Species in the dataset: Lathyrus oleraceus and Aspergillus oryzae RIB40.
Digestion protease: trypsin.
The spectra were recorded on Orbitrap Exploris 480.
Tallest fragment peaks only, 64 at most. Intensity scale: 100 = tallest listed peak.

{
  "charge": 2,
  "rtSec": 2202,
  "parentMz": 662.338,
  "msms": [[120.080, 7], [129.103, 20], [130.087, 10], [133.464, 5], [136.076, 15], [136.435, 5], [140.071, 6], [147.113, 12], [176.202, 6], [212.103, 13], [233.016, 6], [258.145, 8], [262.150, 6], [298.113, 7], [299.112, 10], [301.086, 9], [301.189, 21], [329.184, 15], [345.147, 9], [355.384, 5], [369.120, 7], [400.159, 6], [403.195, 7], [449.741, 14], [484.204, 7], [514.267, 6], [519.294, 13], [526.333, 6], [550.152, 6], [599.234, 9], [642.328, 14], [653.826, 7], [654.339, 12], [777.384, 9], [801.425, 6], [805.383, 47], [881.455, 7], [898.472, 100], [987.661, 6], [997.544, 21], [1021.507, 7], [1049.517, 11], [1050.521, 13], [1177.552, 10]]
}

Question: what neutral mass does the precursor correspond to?
That works out to 1322.661 Da: (m/z − 1.00728) × 2.

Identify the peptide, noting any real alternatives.
#1 RIEDAGYPFQK: 99%

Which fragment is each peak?
Imm-F (120.080), y(1)-H2O (129.103), y(1)-NH3 (130.087), Imm-Y (136.076), y(1) (147.113), y(2)-NH3 (258.145), b(7) 2+ (403.195), b(4) (514.267), y(4) (519.294), b(6) (642.328), p-NH3 2+ (653.826), b(7) (805.383), a(9) (1021.507), b(9) (1049.517), b(9) M+1 (1050.521), b(10) (1177.552)

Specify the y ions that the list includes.
y1 and y4.

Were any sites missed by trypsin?
1 missed: after R1.

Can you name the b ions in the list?
b4, b6, b7, b9 and b10.